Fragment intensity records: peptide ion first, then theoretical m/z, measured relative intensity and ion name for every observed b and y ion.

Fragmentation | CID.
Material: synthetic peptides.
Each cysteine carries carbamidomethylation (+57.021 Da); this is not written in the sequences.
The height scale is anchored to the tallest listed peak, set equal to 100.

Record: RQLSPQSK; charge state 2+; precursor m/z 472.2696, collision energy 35
1. {147.113, 7.5} <y1>
2. {230.132, 0.6} <y4^2>
3. {234.145, 33.3} <y2>
4. {243.145, 1.6} <b4^2>
5. {285.167, 3.2} <b2>
6. {291.672, 2.7} <b5^2>
7. {330.190, 0.9} <y6^2>
8. {355.701, 5.4} <b6^2>
9. {362.203, 3.0} <y3>
10. {394.219, 0.8} <y7^2>
11. {398.251, 16.0} <b3>
12. {399.217, 12.1} <b7^2>
13. {459.256, 28.4} <y4>
14. {485.283, 59.7} <b4>
15. {546.288, 8.9} <y5>
16. {582.336, 4.3} <b5>
17. {659.372, 7.7} <y6>
18. {710.394, 100.0} <b6>
19. {787.431, 7.4} <y7>
20. {797.426, 44.0} <b7>

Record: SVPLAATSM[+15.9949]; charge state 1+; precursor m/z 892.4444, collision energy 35
1. {253.085, 0.3} <y2>
2. {284.160, 0.1} <b3>
3. {354.133, 1.8} <y3>
4. {397.245, 0.2} <b4>
5. {425.170, 4.1} <y4>
6. {468.282, 1.2} <b5>
7. {496.207, 6.5} <y5>
8. {539.319, 5.2} <b6>
9. {609.291, 0.2} <y6>
10. {640.366, 5.8} <b7>
11. {706.344, 100.0} <y7>
12. {727.398, 4.4} <b8>
13. {805.412, 0.1} <y8>

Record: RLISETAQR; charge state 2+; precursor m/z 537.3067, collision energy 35
1. {175.119, 32.6} <y1>
2. {238.135, 1.0} <y4^2>
3. {270.192, 8.8} <b2>
4. {300.179, 1.7} <b5^2>
5. {303.178, 4.6} <y2>
6. {350.703, 0.6} <b6^2>
7. {374.215, 6.1} <y3>
8. {383.277, 19.8} <b3>
9. {386.222, 4.7} <b7^2>
10. {402.714, 0.2} <y7^2>
11. {470.309, 13.0} <b4>
12. {475.262, 100.0} <y4>
13. {599.351, 83.9} <b5>
14. {604.305, 5.2} <y5>
15. {691.337, 26.2} <y6>
16. {700.399, 32.7} <b6>
17. {771.436, 47.7} <b7>
18. {804.421, 42.7} <y7>
19. {899.495, 82.1} <b8>
20. {917.505, 60.7} <y8>

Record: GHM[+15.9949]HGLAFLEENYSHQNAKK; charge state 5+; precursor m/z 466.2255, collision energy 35
1. {138.108, 0.3} <y2^2>
2. {147.113, 1.7} <y1>
3. {160.399, 0.3} <b4^3>
4. {179.406, 0.3} <b5^3>
5. {195.088, 1.3} <b2>
6. {217.101, 0.2} <b6^3>
7. {240.095, 2.4} <b4^2>
8. {271.484, 0.3} <y7^3>
9. {275.208, 0.4} <y2>
10. {289.803, 0.6} <b8^3>
11. {325.147, 5.9} <b6^2>
12. {325.838, 5.9} <y8^3>
13. {327.497, 2.3} <b9^3>
14. {342.123, 0.9} <b3>
15. {360.666, 8.0} <b7^2>
16. {363.853, 17.3} <y9^3>
17. {370.511, 10.0} <b10^3>
18. {406.722, 45.0} <y7^2>
19. {406.867, 45.0} <y10^3>
20. {413.526, 3.3} <b11^3>
21. {434.200, 100.0} <b8^2>
22. {451.540, 4.4} <b12^3>
23. {460.288, 9.8} <y4>
24. {479.182, 3.6} <b4>
25. {487.576, 2.9} <y12^3>
26. {488.254, 24.5} <y8^2>
27. {490.742, 79.2} <b9^2>
28. {505.894, 4.7} <b13^3>
29. {534.905, 1.1} <b14^3>
30. {536.599, 7.0} <y13^3>
31. {545.275, 43.8} <y9^2>
32. {555.263, 58.3} <b10^2>
33. {560.278, 2.0} <y14^3>
34. {588.346, 1.9} <y5>
35. {597.972, 1.2} <y15^3>
36. {609.797, 49.1} <y10^2>
37. {619.785, 19.0} <b11^2>
38. {649.287, 2.8} <b6>
39. {661.292, 0.4} <b17^3>
40. {662.666, 0.9} <y17^3>
41. {674.318, 12.0} <y11^2>
42. {676.806, 14.5} <b12^2>
43. {711.678, 0.1} <y18^3>
44. {720.325, 1.8} <b7>
45. {725.405, 0.5} <y6>
46. {727.669, 0.8} <b19^3>
47. {730.860, 1.4} <y12^2>
48. {757.364, 0.1} <y19^3>
49. {804.394, 0.6} <y13^2>
50. {812.437, 0.8} <y7>
51. {839.913, 0.4} <y14^2>
52. {867.393, 1.3} <b8>
53. {870.383, 0.5} <b15^2>
54. {975.501, 0.2} <y8>
55. {980.477, 0.2} <b9>

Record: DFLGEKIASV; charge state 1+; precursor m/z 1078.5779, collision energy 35
1. {376.187, 3.8} <b3>
2. {389.239, 0.1} <y4>
3. {433.208, 2.9} <b4>
4. {517.334, 10.4} <y5>
5. {562.251, 24.3} <b5>
6. {646.377, 2.6} <y6>
7. {690.346, 14.8} <b6>
8. {703.398, 8.1} <y7>
9. {803.430, 100.0} <b7>
10. {816.483, 7.3} <y8>
11. {874.467, 67.3} <b8>
12. {961.499, 34.5} <b9>
13. {963.551, 26.8} <y9>

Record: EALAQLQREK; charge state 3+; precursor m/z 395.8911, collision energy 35
1. {147.113, 0.4} <y1>
2. {201.087, 0.4} <b2>
3. {216.632, 2.4} <y3^2>
4. {276.155, 0.4} <y2>
5. {280.661, 7.0} <y4^2>
6. {314.171, 0.2} <b3>
7. {337.203, 36.5} <y5^2>
8. {401.233, 52.1} <y6^2>
9. {432.257, 0.3} <y3>
10. {436.751, 100.0} <y7^2>
11. {455.759, 0.1} <b8^2>
12. {493.293, 29.6} <y8^2>
13. {513.267, 0.1} <b5>
14. {560.315, 0.4} <y4>
15. {626.351, 0.1} <b6>
16. {673.399, 0.1} <y5>
17. {754.409, 0.1} <b7>
18. {872.495, 0.1} <y7>

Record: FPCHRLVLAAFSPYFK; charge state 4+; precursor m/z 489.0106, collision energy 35
1. {147.113, 0.7} <y1>
2. {229.126, 0.3} <y3^2>
3. {233.445, 1.6} <b5^3>
4. {245.128, 2.3} <b2>
5. {271.139, 0.1} <b6^3>
6. {277.652, 32.6} <y4^2>
7. {294.181, 1.9} <y2>
8. {321.168, 22.3} <y5^2>
9. {341.857, 0.9} <b8^3>
10. {349.663, 1.0} <b5^2>
11. {365.536, 2.2} <b9^3>
12. {389.215, 5.7} <b10^3>
13. {394.703, 19.2} <y6^2>
14. {405.159, 1.3} <b3>
15. {406.205, 1.4} <b6^2>
16. {430.221, 2.8} <y7^2>
17. {455.739, 3.4} <b7^2>
18. {457.245, 7.9} <y3>
19. {465.740, 2.0} <y8^2>
20. {467.248, 93.4} <b12^3>
21. {471.275, 7.8} <y12^3>
22. {512.281, 9.4} <b8^2>
23. {516.961, 0.1} <y13^3>
24. {522.282, 0.5} <y9^2>
25. {542.218, 0.9} <b4>
26. {547.800, 45.0} <b9^2>
27. {554.297, 57.6} <y4>
28. {570.305, 1.7} <y14^3>
29. {583.319, 100.0} <b10^2>
30. {602.976, 8.3} <b15^3>
31. {628.358, 1.0} <y11^2>
32. {641.329, 24.3} <y5>
33. {656.853, 82.0} <b11^2>
34. {698.319, 0.4} <b5>
35. {700.369, 36.5} <b12^2>
36. {706.408, 0.3} <y12^2>
37. {748.895, 0.4} <b13^2>
38. {788.398, 5.1} <y6>
39. {811.403, 0.1} <b6>
40. {830.427, 2.9} <b14^2>
41. {859.435, 0.7} <y7>
42. {910.472, 0.3} <b7>
43. {930.472, 0.1} <y8>
44. {1023.556, 0.1} <b8>
45. {1094.593, 0.1} <b9>

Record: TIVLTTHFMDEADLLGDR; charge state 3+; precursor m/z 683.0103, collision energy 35
1. {215.139, 5.0} <b2>
2. {230.629, 0.5} <y4^2>
3. {287.171, 0.6} <y5^2>
4. {290.146, 5.0} <y2>
5. {314.207, 2.8} <b3>
6. {344.685, 0.7} <y6^2>
7. {347.167, 65.0} <y3>
8. {380.203, 0.5} <y7^2>
9. {383.727, 0.4} <b7^2>
10. {427.292, 2.2} <b4>
11. {457.261, 1.6} <b8^2>
12. {460.251, 35.9} <y4>
13. {502.238, 2.3} <y9^2>
14. {522.781, 3.2} <b9^2>
15. {528.339, 1.8} <b5>
16. {567.758, 2.0} <y10^2>
17. {573.336, 16.9} <y5>
18. {580.294, 6.4} <b10^2>
19. {629.387, 2.0} <b6>
20. {641.293, 3.0} <y11^2>
21. {644.816, 22.3} <b11^2>
22. {688.362, 7.1} <y6>
23. {709.822, 2.3} <y12^2>
24. {737.848, 25.0} <b13^2>
25. {759.400, 10.9} <y7>
26. {760.346, 8.3} <y13^2>
27. {766.446, 2.4} <b7>
28. {794.390, 67.3} <b14^2>
29. {810.870, 11.7} <y14^2>
30. {850.932, 100.0} <b15^2>
31. {867.412, 18.3} <y15^2>
32. {879.443, 12.7} <b16^2>
33. {888.442, 2.9} <y8>
34. {913.514, 3.5} <b8>
35. {916.946, 98.1} <y16^2>
36. {936.956, 2.0} <b17^2>
37. {1003.469, 6.5} <y9>
38. {1044.555, 7.9} <b9>
39. {1134.510, 0.6} <y10>
40. {1159.582, 2.3} <b10>
41. {1281.578, 0.2} <y11>
42. {1288.624, 1.0} <b11>
43. {1359.661, 0.7} <b12>
44. {1418.637, 0.1} <y12>
45. {1474.688, 2.2} <b13>
46. {1587.772, 0.3} <b14>

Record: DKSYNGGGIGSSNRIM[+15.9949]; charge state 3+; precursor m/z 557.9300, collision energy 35
1. {166.053, 4.6} <y1>
2. {166.084, 4.6} <b3^2>
3. {218.123, 0.1} <y3^2>
4. {244.129, 2.3} <b2>
5. {275.144, 0.4} <y4^2>
6. {279.137, 6.3} <y2>
7. {304.637, 0.5} <b5^2>
8. {318.660, 2.2} <y5^2>
9. {331.161, 0.7} <b3>
10. {333.148, 0.2} <b6^2>
11. {361.659, 0.3} <b7^2>
12. {362.176, 4.1} <y6^2>
13. {390.687, 25.6} <y7^2>
14. {435.238, 4.0} <y3>
15. {446.712, 21.5} <b9^2>
16. {447.229, 21.5} <y8^2>
17. {475.222, 7.2} <b10^2>
18. {475.740, 8.2} <y9^2>
19. {494.225, 5.2} <b4>
20. {504.251, 6.3} <y10^2>
21. {518.738, 11.8} <b11^2>
22. {532.761, 6.1} <y11^2>
23. {549.281, 27.7} <y4>
24. {562.254, 1.4} <b12^2>
25. {589.783, 2.7} <y12^2>
26. {608.267, 5.5} <b5>
27. {619.276, 5.2} <b13^2>
28. {636.313, 18.7} <y5>
29. {665.289, 3.7} <b6>
30. {671.314, 3.4} <y13^2>
31. {697.326, 18.2} <b14^2>
32. {714.830, 8.8} <y14^2>
33. {722.310, 3.5} <b7>
34. {723.345, 24.8} <y6>
35. {753.868, 100.0} <b15^2>
36. {779.332, 17.1} <b8>
37. {780.367, 36.2} <y7>
38. {892.416, 18.3} <b9>
39. {893.451, 9.6} <y8>
40. {949.437, 3.8} <b10>
41. {950.472, 3.0} <y9>
42. {1007.494, 0.1} <y10>
43. {1036.469, 0.6} <b11>
44. {1064.515, 0.1} <y11>
45. {1123.501, 0.1} <b12>
46. {1178.558, 0.1} <y12>
47. {1237.544, 0.1} <b13>

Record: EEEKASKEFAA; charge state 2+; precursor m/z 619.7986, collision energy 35
1. {259.092, 14.4} <b2>
2. {283.153, 0.6} <y5^2>
3. {294.137, 0.2} <b5^2>
4. {308.160, 12.9} <y3>
5. {326.669, 0.1} <y6^2>
6. {362.187, 0.5} <y7^2>
7. {388.135, 11.4} <b3>
8. {401.701, 4.2} <b7^2>
9. {426.235, 29.0} <y8^2>
10. {437.203, 18.4} <y4>
11. {466.222, 3.3} <b8^2>
12. {490.756, 88.0} <y9^2>
13. {539.756, 21.0} <b9^2>
14. {555.277, 21.8} <y10^2>
15. {565.298, 20.9} <y5>
16. {575.275, 52.9} <b10^2>
17. {587.267, 28.7} <b5>
18. {652.330, 67.6} <y6>
19. {674.299, 21.0} <b6>
20. {723.367, 100.0} <y7>
21. {802.394, 22.9} <b7>
22. {851.462, 36.2} <y8>
23. {931.437, 13.9} <b8>
24. {980.505, 20.9} <y9>
25. {1078.505, 11.2} <b9>
26. {1149.542, 0.7} <b10>